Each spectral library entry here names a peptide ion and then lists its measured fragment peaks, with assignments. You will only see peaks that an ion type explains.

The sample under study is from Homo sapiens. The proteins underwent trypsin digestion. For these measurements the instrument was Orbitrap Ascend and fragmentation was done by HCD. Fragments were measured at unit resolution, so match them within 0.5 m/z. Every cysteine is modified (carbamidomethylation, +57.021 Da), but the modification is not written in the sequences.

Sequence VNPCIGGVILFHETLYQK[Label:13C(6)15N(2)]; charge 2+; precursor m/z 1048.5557
(155.13,9.0) = y1; (214.11,12.8) = b2; (266.08,6.5) = y2-NH3; (283.12,9.4) = y2 or a3; (428.13,8.4) = y3-H2O;
(446.22,18.4) = y3; (471.23,6.9) = b4; (556.31,12.2) = a5; (559.30,6.3) = y4; (567.28,5.6) = b5-NH3;
(584.28,23.1) = b5; (660.32,10.4) = y5; (789.49,10.0) = y6; (797.41,7.4) = b8; (926.52,33.4) = y7;
(942.02,100.0) = y16(2+); (1073.55,24.4) = y8; (1074.54,5.5) = y8 isotope; (1186.60,32.3) = y9; (1299.71,43.5) = y10;
(1398.70,6.1) = y11; (1437.69,6.2) = y12-H2O; (1455.76,15.5) = y12; (1512.79,71.2) = y13; (1625.83,27.5) = y14;
(1626.82,6.0) = y14 isotope; (1882.89,13.9) = y16
How sure: 99%